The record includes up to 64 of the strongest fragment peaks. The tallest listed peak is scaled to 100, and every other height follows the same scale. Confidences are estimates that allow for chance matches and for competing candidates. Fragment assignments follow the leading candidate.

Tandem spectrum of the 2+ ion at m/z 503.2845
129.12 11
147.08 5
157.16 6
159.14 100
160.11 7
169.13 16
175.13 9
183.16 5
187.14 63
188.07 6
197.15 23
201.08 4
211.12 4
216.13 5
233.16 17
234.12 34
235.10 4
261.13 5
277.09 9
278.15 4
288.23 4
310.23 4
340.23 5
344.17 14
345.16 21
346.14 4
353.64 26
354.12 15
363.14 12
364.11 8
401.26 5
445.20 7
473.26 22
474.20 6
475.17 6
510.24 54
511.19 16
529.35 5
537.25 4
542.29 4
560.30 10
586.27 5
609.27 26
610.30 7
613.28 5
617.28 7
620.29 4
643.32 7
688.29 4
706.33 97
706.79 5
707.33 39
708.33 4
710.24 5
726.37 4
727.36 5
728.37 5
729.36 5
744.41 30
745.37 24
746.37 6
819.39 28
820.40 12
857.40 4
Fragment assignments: 147.08 is y1 +K, 234.12 is y2 +S, 363.14 is y3 +E, 510.24 is y4 +F, 609.27 is y5 +V, 706.33 is y6 +P, 353.64 is y6++, 819.39 is y7 +L, 187.14 is b2 +SV, 643.32 is b6, 129.12 is y1-H2O, 216.13 is y2-H2O, 345.16 is y3-H2O, 688.29 is y6-H2O, 169.13 is b2-H2O, 159.14 is a2, 744.41 is a7, 511.19 is y4 isotope, 610.30 is y5 isotope, 820.40 is y7 isotope
Possible peptides:
1. SVLPVFESK, firm
Mods: none | Monoisotopic mass: 1004.5542 Da | Precursor error: +0.2 ppm | Bonds covered: 7 of 8 | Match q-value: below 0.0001 | Protein match: Extracellular ligand-binding receptor (Tery_0130, Q11A49) | Position in protein: 122-130 | Protein's organism: Trichodesmium erythraeum | Observed mass: 1004.554 Da | Order not fixed by the main ion series: S1-V2

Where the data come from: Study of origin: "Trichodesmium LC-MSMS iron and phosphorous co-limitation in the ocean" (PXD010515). This one is from Trichodesmium erythraeum IMS101. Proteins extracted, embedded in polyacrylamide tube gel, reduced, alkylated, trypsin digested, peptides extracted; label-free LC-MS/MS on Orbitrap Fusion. Recorded for this sample: strain: IMS101. Proteins were digested with trypsin. Spectrometer: Orbitrap Fusion. Expect fragment mass errors of up to 0.5 m/z.